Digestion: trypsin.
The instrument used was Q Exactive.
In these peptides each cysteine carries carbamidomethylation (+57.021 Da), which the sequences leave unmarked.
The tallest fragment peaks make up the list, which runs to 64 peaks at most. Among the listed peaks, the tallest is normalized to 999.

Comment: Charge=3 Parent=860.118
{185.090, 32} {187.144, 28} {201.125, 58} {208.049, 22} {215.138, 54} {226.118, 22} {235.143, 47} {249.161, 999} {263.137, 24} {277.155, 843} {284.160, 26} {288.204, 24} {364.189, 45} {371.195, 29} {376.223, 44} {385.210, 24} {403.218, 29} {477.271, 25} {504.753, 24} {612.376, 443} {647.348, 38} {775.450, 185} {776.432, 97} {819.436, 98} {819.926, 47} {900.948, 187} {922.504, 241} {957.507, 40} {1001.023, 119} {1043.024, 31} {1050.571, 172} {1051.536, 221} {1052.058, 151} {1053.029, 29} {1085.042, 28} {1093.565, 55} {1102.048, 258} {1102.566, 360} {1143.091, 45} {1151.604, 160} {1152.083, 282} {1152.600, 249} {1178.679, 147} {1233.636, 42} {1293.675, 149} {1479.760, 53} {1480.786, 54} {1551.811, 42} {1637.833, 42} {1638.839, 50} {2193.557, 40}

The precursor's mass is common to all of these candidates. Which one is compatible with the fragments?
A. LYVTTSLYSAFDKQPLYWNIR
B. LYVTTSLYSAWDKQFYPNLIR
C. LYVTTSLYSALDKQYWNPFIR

B, which is LYVTTSLYSAWDKQFYPNLIR.

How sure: 99%
Annotation:
  201.125 int VT
  235.143 int YV-CO
  249.161 a2
  263.137 int YV
  277.155 b2
  288.204 y2
  364.189 int YVT
  376.223 b3
  403.218 int TTSL
  477.271 b4
  612.376 y5
  647.348 y10++
  775.450 y6
  819.436 y13++
  819.926 b14-H2O++
  900.948 y14++
  922.504 y7
  957.507 y15++
  1001.023 y16++
  1043.024 y17-NH3++
  1050.571 y8
  1051.536 y17++
  1093.565 y18-NH3++
  1102.048 y18++
  1143.091 y19-NH3++
  1151.604 y19++
  1178.679 y9
  1293.675 y10
  1479.760 y11
  1637.833 y13
  1638.839 b14-H2O